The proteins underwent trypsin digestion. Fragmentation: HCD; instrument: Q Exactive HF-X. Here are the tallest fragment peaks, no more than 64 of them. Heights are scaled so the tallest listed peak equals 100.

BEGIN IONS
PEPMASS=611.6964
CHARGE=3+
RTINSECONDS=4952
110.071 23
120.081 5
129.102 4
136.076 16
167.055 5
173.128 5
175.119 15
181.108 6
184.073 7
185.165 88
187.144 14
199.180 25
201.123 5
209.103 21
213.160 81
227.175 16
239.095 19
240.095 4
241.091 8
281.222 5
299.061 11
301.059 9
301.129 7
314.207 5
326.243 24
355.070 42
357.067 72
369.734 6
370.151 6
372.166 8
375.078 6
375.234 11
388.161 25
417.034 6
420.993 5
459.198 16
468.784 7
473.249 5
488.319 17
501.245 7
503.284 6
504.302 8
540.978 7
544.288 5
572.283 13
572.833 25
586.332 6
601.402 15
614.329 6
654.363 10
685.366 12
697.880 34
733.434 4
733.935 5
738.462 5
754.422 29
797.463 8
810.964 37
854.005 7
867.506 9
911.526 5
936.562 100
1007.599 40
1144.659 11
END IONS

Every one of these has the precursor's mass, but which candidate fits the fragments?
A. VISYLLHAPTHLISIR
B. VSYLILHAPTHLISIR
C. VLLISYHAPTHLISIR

C fits best.

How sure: almost certain, 99%
Fragment matches: immonium H = 110.071; immonium Y = 136.076; int(IS-CO) = 173.128; y1 = 175.119; int(HA-CO) = 181.108; a2 = 185.165; int(LL-CO) = 199.180; int(IS) = 201.123; int(HA) = 209.103; b2 = 213.160; int(LL) = 227.175; int(YH) = 301.129; int(LIS) = 314.207; b3 = 326.243; y6^2 = 369.734; int(SYH-H2O) = 370.151; int(YHA) = 372.166; y3 = 375.234; int(SYH) = 388.161; int(SYHA) = 459.198; y8^2 = 468.784; y4 = 488.319; int(ISYH) = 501.245; y13^3 = 503.284; y9^2 = 504.302; y14^3 = 540.978; y10^2 = 572.833; y5 = 601.402; y11^2 = 654.363; y12^2 = 697.880; y6 = 738.462; y13^2 = 754.422; y14^2 = 810.964; y15^2 = 867.506; y8 = 936.562; y9 = 1007.599; y10 = 1144.659